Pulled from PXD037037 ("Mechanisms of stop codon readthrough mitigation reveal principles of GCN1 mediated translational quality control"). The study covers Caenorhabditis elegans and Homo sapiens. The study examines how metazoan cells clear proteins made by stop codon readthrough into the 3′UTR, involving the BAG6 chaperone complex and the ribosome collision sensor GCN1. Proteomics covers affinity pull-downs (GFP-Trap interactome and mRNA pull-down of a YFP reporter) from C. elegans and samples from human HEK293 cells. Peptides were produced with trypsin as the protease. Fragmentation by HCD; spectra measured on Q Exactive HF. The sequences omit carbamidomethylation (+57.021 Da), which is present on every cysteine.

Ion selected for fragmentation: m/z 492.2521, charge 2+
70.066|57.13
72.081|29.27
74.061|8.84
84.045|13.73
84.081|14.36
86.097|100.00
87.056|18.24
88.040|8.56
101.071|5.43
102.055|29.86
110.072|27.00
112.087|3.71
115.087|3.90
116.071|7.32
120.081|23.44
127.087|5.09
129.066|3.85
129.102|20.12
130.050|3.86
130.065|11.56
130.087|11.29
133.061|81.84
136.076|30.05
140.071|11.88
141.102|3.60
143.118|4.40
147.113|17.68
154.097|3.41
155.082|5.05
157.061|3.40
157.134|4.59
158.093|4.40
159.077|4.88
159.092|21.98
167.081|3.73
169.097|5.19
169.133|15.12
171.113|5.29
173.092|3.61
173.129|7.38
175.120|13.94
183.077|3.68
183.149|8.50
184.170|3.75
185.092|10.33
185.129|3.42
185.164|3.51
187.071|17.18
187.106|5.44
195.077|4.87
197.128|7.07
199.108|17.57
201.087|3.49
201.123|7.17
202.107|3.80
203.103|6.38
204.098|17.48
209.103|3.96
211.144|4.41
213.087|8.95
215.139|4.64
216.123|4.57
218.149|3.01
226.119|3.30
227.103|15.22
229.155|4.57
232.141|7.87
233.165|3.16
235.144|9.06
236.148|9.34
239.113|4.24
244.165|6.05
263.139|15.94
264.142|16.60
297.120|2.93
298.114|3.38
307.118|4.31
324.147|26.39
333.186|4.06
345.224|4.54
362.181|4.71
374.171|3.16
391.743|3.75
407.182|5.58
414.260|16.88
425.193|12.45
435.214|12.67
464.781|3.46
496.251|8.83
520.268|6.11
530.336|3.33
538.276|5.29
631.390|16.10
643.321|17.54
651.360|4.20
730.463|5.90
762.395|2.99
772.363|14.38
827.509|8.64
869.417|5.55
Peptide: WHTLIEAN
Posterior probability: 98%
Calculated monoisotopic mass: 982.4872 Da; Intensity explained: 36%; Specificity: one end was not made by the enzyme; Stretches of unproven order: W1-H2
Marked peaks: 133.061 is y1, 204.098 is y2, 324.147 is b2, 425.193 is b3, 538.276 is b4, 651.360 is b5, 187.071 is y2-NH3, 407.182 is b3-H2O, 520.268 is b4-H2O, 762.395 is b6-H2O, 74.061 is immonium T, 84.045 is immonium E-H2O, 86.097 is immonium L/I, 87.056 is immonium N, 102.055 is immonium E, 110.072 is immonium H, 159.092 is immonium W